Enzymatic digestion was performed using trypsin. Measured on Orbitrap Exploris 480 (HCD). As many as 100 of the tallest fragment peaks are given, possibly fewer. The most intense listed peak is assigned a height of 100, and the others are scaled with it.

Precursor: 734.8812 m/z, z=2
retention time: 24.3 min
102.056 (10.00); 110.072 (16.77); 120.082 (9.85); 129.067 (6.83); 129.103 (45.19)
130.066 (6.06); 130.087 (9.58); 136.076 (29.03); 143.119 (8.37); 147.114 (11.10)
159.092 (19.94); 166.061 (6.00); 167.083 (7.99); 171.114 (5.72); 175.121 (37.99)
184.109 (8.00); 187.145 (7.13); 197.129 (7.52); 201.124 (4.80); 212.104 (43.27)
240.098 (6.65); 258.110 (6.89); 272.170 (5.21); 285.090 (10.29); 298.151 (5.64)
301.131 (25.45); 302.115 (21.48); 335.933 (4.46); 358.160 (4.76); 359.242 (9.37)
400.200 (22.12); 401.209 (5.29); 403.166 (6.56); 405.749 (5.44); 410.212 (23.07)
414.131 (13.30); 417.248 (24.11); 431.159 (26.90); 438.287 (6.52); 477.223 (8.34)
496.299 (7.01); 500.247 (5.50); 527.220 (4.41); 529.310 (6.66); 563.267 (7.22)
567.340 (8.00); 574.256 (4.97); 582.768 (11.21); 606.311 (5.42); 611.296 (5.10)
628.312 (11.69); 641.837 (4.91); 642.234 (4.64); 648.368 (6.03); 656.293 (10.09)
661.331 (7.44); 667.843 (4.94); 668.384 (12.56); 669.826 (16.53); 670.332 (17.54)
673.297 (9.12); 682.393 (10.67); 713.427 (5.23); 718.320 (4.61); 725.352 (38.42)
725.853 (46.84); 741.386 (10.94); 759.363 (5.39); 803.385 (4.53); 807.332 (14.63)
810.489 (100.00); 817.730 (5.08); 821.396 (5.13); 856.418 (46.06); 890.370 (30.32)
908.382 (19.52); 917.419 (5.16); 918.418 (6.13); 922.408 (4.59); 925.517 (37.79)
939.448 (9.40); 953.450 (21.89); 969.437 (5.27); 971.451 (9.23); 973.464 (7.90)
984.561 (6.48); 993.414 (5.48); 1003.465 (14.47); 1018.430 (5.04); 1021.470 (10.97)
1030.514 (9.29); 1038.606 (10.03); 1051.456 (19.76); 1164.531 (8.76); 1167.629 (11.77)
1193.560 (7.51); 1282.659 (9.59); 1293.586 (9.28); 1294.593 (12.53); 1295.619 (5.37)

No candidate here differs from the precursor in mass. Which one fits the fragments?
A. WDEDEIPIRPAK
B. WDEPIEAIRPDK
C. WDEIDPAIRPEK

C
Series b and y, matched ions: 7 for A, 7 for B and 12 for C.

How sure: 99%
Peak annotations: 102.056 imm(E); 129.103 y1-H2O; 130.087 y1-NH3; 147.114 y1; 159.092 imm(W); 302.115 b2; 358.160 internal DEI; 403.166 a3; 405.749 y7^2+; 431.159 b3; 438.287 internal PAIR; 529.310 y4; 641.837 y11^2+; 713.427 y6; 810.489 y7; 925.517 y8; 1038.606 y9; 1167.629 y10; 1282.659 y11